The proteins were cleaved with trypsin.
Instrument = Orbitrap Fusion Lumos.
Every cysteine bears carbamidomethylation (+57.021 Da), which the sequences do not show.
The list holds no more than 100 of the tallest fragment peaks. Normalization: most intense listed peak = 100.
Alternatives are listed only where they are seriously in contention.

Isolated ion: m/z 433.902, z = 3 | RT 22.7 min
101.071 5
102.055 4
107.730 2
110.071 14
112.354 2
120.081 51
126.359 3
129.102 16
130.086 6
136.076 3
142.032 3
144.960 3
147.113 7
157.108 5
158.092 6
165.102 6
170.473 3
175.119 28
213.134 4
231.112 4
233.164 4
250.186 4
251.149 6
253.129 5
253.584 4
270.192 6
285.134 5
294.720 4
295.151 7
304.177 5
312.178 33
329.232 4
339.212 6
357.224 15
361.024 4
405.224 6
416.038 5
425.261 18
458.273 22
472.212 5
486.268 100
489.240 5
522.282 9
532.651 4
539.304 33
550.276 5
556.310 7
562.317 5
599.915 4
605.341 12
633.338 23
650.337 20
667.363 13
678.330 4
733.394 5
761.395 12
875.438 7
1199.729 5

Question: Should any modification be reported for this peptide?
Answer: Nope.

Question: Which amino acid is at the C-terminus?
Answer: R = arginine.

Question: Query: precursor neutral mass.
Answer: 1298.684 Da, calculated as (m/z − 1.00728) × 3.

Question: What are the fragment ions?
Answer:
b4 486.268
F immonium 120.081
y2 312.178
y4 539.304
y1 175.119
b5 633.338
a4 458.273
y5-NH3 650.337
y3 425.261
b3 357.224
H immonium 110.071
y5 667.363
a5 605.341
b6 761.395
y4-NH3 522.282
b7 875.438
y2-NH3 295.151
y1-NH3 158.092
b2 270.192
b3-H2O 339.212
internal LH 251.149
Q immonium 101.071
y1-H2O 157.108
y3²⁺ 213.134
a3 329.232
E immonium 102.055

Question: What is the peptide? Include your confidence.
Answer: RLSEFQNLHR
Probability correct: 99%

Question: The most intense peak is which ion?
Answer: m/z 486.268: b4, the first 4 residues (RLSE), charge 1+.